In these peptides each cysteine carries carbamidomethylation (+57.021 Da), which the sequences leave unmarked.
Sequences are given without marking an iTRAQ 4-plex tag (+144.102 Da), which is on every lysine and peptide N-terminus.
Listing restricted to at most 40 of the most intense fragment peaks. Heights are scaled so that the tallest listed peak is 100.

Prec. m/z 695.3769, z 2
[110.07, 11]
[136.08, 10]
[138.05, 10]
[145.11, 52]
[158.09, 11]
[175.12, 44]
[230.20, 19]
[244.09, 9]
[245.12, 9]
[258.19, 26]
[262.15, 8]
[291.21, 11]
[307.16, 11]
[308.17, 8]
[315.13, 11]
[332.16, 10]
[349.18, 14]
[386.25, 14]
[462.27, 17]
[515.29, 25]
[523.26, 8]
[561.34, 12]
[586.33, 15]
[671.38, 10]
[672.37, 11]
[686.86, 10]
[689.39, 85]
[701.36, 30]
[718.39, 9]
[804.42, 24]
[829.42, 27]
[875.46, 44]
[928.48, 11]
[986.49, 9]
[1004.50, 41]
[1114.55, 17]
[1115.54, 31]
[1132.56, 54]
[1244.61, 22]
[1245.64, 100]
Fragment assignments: y(6)+ 689.39, y(10)+ 1132.56, tag ion 145.11, y(1)+ 175.12, y(8)+ 875.46, y(9)+ 1004.50, y(10)-NH3+ 1115.54, b(5)+ 701.36, b(6)+ 829.42, b(1)+ 258.19, b(3)+ 515.29, y(7)+ 804.42, a(1)+ 230.20, y(4)+ 462.27, y(10)-H2O+ 1114.55, b(4)+ 586.33, y(3)+ 349.18, b(2)+ 386.25, y(5)+ 561.34, b(7)+ 928.48, y(6)-NH3+ 672.37, int. ADQ 315.13, y(1)-NH3+ 158.09, parent-NH3++ 686.86, y(6)-H2O+ 671.38, y(3)-NH3+ 332.16, y(9)-H2O+ 986.49, int. DQ 244.09, y(2)-NH3+ 245.12, y(2)+ 262.15
Possible peptides:
  LQEADQVLSSR | 0.99
Molecular formula: C55[13C]3H100N17[15N]O21 | Precursor mass error: +0.8 ppm | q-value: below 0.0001 | Source protein: Golgin subfamily A member 5 (Golga5, Q9QYE6) | Observed mass: 1388.739 Da | Order not shown by the fragments: none

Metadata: Source species: Mus musculus. Cmtm4 knockout mice made by CRISPR-Cas9 show male infertility. Sperm proteins from pooled knockout and wild-type mice were compared by iTRAQ-labelled quantitative proteomics. Sample conditions: material: sperm; itraq mix: Cmtm4 knockout and wild type. Proteolytic enzyme: trypsin. Analysis was carried out on Q Exactive.